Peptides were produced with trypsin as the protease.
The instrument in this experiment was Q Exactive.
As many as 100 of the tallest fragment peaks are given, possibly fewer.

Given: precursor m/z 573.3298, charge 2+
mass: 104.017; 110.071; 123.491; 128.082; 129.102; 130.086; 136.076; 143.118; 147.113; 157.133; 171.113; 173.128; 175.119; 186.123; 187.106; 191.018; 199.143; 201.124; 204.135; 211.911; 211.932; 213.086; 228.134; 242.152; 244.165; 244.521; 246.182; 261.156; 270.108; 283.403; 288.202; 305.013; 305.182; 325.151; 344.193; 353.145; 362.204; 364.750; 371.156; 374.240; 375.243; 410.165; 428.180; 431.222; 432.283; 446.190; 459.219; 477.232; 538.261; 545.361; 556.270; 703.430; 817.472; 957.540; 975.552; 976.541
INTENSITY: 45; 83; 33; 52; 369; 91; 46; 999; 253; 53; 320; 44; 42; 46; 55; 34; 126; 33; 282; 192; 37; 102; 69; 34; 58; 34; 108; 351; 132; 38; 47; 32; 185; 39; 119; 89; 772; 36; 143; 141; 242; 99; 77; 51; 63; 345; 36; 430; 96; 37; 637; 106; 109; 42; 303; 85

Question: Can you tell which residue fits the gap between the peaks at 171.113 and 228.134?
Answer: Peak-to-peak difference 57.021; matches glycine (G), residue mass 57.021.

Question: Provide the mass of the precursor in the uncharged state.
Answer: A neutral mass of 1144.645 Da follows from (m/z − 1.00728) × 2.

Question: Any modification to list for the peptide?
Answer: No modifications to list.

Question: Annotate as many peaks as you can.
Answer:
y1-H2O	129.102
y1-NH3	130.086
a2	143.118
y1	147.113
b2	171.113
b3	228.134
y2	246.182
y4	432.283
y5	545.361
y7	703.430
y8	817.472
y10-H2O	957.540
y10	975.552

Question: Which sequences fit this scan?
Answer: AVGTNGTLSVVK [firm]